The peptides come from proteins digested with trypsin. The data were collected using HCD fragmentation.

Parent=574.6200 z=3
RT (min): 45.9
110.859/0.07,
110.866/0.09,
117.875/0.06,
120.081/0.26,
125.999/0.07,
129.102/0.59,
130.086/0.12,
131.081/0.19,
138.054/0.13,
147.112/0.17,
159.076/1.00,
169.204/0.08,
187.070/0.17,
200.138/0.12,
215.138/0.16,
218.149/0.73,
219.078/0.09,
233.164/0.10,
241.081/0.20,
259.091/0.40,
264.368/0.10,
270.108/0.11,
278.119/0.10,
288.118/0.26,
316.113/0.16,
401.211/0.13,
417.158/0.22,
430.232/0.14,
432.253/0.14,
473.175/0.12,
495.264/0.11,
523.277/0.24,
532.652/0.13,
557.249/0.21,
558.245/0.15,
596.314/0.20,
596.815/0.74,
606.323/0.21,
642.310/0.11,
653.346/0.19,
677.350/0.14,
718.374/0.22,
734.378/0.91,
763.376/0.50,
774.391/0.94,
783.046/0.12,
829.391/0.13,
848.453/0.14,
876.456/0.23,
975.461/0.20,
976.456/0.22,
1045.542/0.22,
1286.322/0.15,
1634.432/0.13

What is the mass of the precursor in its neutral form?
Result 1720.838 Da; calc: (m/z − 1.00728) × 3.

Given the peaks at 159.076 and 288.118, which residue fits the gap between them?
The observed gap, 129.042, agrees with the residue mass of glutamate (E), 129.043.

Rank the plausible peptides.
TGEEIFGTIGMRPN[+0.9840]AK (almost certain)

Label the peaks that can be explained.
imm F 120.08, y1-H2O 129.10, y1-NH3 130.09, a2 131.08, y1 147.11, b2 159.08, int GE 187.07, y2-H2O 200.14, int TI 215.14, y2 218.15, int EE-H2O 241.08, int EE 259.09, b3-H2O 270.11, b3 288.12, int GEE 316.11, b4 417.16, y4 430.23, y10²⁺ 523.28, y11²⁺ 596.82, y12²⁺ 653.35, y7 774.39, y10 1045.54